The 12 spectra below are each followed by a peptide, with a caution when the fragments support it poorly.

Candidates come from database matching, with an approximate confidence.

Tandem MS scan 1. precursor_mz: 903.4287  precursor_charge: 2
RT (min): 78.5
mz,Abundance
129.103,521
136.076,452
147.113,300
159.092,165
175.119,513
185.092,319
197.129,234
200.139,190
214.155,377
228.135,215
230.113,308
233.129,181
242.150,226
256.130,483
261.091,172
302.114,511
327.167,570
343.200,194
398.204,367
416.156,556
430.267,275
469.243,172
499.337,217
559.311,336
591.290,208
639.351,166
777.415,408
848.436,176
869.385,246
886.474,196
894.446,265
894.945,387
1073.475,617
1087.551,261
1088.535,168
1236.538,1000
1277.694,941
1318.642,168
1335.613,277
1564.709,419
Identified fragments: 175.119 is y1 | 591.290 is y4 | 869.385 is y6 | 1073.475 is y8 | 1236.538 is y9 | 1335.613 is y10 | 1564.709 is y12 | 242.150 is b2 | 343.200 is b3 | 214.155 is a2 | 136.076 is immonium Y
Match: QITQVYGFYDE[+14.0157]C[+57.0215]LR
ID confidence: strong
Could also be: none close
Monoisotopic mass: 1804.8454 Da; Matched intensity: 33%; Bonds covered: 8 of 13

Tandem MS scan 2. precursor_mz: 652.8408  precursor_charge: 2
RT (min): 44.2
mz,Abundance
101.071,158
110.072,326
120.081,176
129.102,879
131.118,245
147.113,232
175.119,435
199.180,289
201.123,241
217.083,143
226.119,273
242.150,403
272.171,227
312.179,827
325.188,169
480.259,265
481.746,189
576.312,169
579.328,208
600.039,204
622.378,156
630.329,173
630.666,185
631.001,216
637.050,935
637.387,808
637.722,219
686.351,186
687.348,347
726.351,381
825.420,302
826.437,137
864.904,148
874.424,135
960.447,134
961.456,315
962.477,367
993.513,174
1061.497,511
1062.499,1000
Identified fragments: 175.119 is y1 | 312.179 is y2 | 726.351 is y6 | 825.420 is y7 | 962.477 is y8 | 481.746 is y8²⁺ | 480.259 is b4 | 579.328 is b5 | 993.513 is b9 | 226.119 is b2-H2O | 325.188 is b3-H2O | 129.102 is a1 | 110.072 is immonium H
Match: [+57.0215]-VSVHVIEGDHR
ID confidence: weak
Could also be: none close

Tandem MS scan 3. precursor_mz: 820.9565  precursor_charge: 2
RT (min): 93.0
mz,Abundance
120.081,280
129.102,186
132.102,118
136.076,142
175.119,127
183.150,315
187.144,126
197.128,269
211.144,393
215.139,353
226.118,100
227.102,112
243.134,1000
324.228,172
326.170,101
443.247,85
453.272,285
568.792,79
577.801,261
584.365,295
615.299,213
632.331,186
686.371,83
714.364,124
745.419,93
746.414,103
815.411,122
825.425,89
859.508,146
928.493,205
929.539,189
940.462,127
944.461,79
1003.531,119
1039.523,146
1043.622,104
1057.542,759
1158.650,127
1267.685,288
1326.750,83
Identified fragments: 132.102 is y1 | 584.365 is y5 | 215.139 is b2 | 443.247 is b4 | 686.371 is b6 | 815.411 is b7 | 928.493 is b8 | 1057.542 is b9 | 577.801 is b10²⁺ | 1267.685 is b11 | 243.134 is y2-H2O | 197.128 is b2-H2O | 326.170 is b3-H2O | 1039.523 is b9-H2O | 568.792 is b10-H2O²⁺ | 187.144 is a2 | 183.150 is int. PL-CO | 211.144 is int. PL | 227.102 is int. EP | 324.228 is int. PLL | 453.272 is int. LEPL
Match: LTEVKDELEPLLEL
ID confidence: very strong
Could also be: none close
Monoisotopic mass: 1639.8920 Da; Matched intensity: 68%; Bonds covered: 9 of 13; Organism: Homo sapiens; Specificity: one end was not made by the enzyme

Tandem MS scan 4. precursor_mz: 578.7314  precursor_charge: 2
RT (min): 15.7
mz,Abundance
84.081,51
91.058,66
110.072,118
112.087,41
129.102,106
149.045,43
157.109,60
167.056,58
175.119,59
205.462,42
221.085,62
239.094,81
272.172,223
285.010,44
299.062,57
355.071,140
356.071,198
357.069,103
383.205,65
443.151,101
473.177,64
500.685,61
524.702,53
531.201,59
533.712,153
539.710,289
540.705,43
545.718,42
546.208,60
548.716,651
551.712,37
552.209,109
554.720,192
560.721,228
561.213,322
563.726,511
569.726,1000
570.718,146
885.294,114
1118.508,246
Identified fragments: none
Match: unknown

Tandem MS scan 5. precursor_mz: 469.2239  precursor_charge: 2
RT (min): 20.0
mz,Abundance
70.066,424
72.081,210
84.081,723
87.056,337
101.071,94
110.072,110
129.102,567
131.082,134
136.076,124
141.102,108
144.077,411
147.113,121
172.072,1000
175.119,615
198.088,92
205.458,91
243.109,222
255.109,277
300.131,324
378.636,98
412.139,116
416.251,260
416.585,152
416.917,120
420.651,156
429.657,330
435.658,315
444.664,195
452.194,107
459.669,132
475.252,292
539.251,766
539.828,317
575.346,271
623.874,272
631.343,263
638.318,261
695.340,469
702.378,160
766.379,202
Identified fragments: 147.113 is y1 | 539.251 is y5 | 638.318 is y6 | 695.340 is y7 | 766.379 is y8 | 172.072 is b2 | 243.109 is b3 | 300.131 is b4 | 129.102 is y1-H2O | 475.252 is y5-CH4SO | 631.343 is y7-CH4SO | 702.378 is y8-CH4SO | 87.056 is a1 | 144.077 is a2 | 72.081 is immonium V | 84.081 is immonium K-NH3
Match: [+57.0215]-GGAGVGSM[+15.9949]TK
ID confidence: moderate
Could also be: none close

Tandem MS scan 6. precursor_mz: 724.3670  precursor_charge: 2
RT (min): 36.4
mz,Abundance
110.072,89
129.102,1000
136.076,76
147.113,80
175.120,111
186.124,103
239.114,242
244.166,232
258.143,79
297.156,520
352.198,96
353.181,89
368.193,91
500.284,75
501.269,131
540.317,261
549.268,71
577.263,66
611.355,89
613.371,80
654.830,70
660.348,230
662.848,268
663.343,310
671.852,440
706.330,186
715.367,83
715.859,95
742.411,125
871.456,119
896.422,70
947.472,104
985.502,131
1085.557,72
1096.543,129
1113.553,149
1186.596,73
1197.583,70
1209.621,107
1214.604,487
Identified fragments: 147.113 is y1 | 501.269 is y4 | 896.422 is y7 | 1096.543 is y9 | 1209.621 is y10 | 239.114 is b2 | 352.198 is b3 | 947.472 is b8 | 129.102 is y1-H2O | 258.143 is y2-NH3 | 715.367 is precursor-H2O²⁺ | 715.859 is precursor-NH3²⁺ | 110.072 is immonium H
Match: THLSLSH[+57.0215]NPEQK
ID confidence: weak
Could also be: none close

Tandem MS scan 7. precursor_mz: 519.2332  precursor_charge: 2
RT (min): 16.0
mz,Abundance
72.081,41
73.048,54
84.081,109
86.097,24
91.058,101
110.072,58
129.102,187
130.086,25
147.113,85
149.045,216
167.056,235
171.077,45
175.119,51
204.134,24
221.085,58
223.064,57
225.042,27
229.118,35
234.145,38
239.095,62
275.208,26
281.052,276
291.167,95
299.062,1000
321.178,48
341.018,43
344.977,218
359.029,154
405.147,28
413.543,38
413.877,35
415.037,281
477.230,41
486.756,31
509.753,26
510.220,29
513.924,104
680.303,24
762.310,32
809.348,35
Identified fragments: 175.119 is y1 | 680.303 is y5 | 809.348 is y6 | 229.118 is b2 | 510.220 is precursor-H2O²⁺ | 72.081 is immonium V | 110.072 is immonium H
Match: VEEC[+71.0371]HHGR
ID confidence: very weak
Could also be: none close

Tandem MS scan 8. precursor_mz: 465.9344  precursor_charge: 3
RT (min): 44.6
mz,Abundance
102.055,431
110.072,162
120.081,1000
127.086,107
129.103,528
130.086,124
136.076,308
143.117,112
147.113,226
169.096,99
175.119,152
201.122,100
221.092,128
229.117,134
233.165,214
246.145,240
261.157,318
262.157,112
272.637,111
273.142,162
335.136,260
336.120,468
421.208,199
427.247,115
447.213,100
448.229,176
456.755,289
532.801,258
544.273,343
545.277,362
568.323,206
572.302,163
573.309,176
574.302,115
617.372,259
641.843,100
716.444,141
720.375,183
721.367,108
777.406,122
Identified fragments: 175.119 is y1 | 617.372 is y5 | 716.444 is y6 | 427.247 is y7²⁺ | 532.801 is y9²⁺ | 568.323 is y10²⁺ | 641.843 is y11²⁺ | 261.157 is b2 | 233.165 is a2 | 448.229 is int. PNHV | 110.072 is immonium H | 120.081 is immonium F
Match: IFAPNHVVAK[+57.0215]SR
ID confidence: moderate
Could also be: none close

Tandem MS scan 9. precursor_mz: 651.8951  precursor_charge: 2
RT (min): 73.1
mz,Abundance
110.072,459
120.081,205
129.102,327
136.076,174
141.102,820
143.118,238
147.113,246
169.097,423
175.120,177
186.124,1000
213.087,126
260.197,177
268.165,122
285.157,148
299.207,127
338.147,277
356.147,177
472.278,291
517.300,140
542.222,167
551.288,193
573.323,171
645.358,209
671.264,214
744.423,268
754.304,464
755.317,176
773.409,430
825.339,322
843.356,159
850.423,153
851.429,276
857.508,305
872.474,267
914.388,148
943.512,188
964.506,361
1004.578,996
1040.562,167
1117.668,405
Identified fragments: 147.113 is y1 | 517.300 is y4 | 645.358 is y5 | 744.423 is y6 | 857.508 is y7 | 1004.578 is y8 | 1117.668 is y9 | 186.124 is b1 | 299.207 is b2 | 129.102 is y1-H2O | 120.081 is immonium F
Match: [+57.0215]-KLFLVQLQEK
ID confidence: weak
Could also be: K[+57.0215]LFLVQLQEK - weak
The site of the modification is ambiguous.
Organism: Homo sapiens

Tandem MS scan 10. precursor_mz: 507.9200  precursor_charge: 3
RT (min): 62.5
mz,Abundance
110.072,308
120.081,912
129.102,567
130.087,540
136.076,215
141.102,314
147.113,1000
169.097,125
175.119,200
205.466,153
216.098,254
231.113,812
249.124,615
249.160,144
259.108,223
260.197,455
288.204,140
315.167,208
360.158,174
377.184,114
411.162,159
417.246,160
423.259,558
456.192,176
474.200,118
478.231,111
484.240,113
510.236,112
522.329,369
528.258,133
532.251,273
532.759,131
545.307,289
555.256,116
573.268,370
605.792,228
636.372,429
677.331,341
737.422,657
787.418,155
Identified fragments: 147.113 is y1 | 677.331 is y10²⁺ | 484.240 is y11³⁺ | 169.097 is b2 | 129.102 is y1-H2O | 130.087 is y1-NH3 | 141.102 is a2 | 136.076 is immonium Y
Match: APPC[+57.0215]EYKD[+14.0157]WLTK
ID confidence: very weak
Could also be: APPC[+57.0215]E[+14.0157]YKDWLTK - very weak; APPC[+57.0215]EYK[+14.0157]DWLTK - very weak
The site of the modification is ambiguous.

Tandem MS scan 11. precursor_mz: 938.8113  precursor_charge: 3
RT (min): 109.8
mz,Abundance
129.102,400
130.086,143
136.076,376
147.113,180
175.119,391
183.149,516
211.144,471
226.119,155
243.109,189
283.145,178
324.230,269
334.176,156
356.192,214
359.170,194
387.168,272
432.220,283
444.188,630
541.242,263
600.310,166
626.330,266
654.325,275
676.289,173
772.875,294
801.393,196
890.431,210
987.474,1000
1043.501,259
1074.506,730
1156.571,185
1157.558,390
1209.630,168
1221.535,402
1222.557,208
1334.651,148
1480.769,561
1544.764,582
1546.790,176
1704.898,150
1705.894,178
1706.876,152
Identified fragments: 175.119 is y1 | 432.220 is y3 | 676.289 is y5 | 890.431 is y7 | 987.474 is y8 | 1074.506 is y9 | 1221.535 is y10 | 1334.651 is y11 | 1544.764 is y13 | 772.875 is y13²⁺ | 1157.558 is b11 | 1480.769 is b14 | 387.168 is b4-H2O | 444.188 is b5-H2O | 541.242 is b6-H2O | 654.325 is b7-H2O | 801.393 is b8-H2O | 183.149 is int. PL-CO | 211.144 is int. PL | 226.119 is int. AGP | 324.230 is int. ILP
Match: EFGAGPLFN[-17.0265]QILPLLM[+15.9949]SPTLEDQER
ID confidence: very weak
Could also be: EFGAGPLFNQ[-17.0265]ILPLLM[+15.9949]SPTLEDQER - very weak
The site of the modification is ambiguous.

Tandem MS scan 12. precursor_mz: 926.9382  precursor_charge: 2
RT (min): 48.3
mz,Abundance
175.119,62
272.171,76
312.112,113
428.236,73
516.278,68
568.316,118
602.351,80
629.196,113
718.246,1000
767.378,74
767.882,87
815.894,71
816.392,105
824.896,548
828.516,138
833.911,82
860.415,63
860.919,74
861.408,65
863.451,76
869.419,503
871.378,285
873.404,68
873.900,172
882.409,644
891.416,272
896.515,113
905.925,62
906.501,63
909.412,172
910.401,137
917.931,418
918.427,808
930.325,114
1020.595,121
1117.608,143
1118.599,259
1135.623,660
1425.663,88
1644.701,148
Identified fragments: none
Match: unidentified

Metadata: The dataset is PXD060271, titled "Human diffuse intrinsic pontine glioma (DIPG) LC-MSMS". The analysed material came from Homo sapiens. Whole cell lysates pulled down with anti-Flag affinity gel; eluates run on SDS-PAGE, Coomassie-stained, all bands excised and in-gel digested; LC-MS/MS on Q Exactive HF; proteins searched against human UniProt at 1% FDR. Experimental condition: material: cells; extract: anti-Flag immunoprecipitation. Digest: trypsin. Measured on Q Exactive HF (HCD).